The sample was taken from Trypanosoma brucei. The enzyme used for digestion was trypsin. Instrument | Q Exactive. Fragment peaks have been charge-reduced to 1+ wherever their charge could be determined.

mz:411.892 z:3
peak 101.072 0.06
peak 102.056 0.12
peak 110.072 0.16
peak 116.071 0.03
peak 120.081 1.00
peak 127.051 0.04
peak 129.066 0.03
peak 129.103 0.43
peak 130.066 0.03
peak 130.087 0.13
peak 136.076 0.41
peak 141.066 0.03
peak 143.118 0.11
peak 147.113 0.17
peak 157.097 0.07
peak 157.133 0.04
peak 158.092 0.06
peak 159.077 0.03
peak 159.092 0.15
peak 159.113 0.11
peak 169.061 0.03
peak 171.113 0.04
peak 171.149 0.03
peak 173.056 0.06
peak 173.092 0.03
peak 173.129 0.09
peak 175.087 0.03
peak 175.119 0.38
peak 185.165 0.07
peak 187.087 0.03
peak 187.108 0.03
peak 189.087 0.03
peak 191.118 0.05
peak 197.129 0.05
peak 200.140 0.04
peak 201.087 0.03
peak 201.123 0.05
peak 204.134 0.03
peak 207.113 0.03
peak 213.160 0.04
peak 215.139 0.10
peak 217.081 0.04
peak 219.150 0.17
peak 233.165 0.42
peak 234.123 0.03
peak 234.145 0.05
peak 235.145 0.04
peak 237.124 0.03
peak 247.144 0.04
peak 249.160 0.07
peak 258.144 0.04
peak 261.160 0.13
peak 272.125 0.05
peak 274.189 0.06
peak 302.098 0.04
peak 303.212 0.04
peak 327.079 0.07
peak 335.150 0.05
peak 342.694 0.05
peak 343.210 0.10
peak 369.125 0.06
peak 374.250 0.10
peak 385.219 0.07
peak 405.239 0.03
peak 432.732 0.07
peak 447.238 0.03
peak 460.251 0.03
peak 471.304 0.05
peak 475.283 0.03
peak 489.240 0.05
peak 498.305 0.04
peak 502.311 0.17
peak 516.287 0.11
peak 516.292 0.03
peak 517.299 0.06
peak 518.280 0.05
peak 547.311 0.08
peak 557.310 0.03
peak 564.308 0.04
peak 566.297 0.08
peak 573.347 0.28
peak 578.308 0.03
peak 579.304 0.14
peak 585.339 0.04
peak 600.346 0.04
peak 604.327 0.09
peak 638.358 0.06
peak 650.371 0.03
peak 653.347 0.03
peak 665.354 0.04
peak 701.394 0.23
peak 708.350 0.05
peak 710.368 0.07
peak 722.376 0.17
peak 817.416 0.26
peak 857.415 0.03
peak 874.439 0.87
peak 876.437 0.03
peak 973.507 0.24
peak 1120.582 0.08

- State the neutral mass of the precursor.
  The value is 1232.654 Da, the product of (m/z − 1.00728) and 3.

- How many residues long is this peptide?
  11 residues long.

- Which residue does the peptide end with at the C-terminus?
  It is arginine (R).

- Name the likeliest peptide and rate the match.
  {"LFVGDEAQAKR": 0.99}

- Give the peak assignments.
  - imm(Q), 101.072
- imm(E), 102.056
- imm(F), 120.081
- VG-CO internal, 129.103
- VG internal, 157.097
- y1-NH3, 158.092
- GD internal, 173.056
- EA-CO internal, 173.092
- y1, 175.119
- AK internal, 200.140
- EA internal, 201.087
- FV-CO internal, 219.150
- a2, 233.165
- FV internal, 247.144
- b2, 261.160
- VGD internal, 272.125
- GDE internal, 302.098
- y2, 303.212
- y6-H2O^2, 342.694
- y3, 374.250
- y4, 502.311
- y5, 573.347
- y7, 817.416
- y8-NH3, 857.415
- y8, 874.439
- y9, 973.507
- y10, 1120.582

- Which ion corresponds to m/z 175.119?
  The peak at m/z 175.119 comes from y1, that is, the last residue (R), charge 1+.

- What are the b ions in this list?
  b2.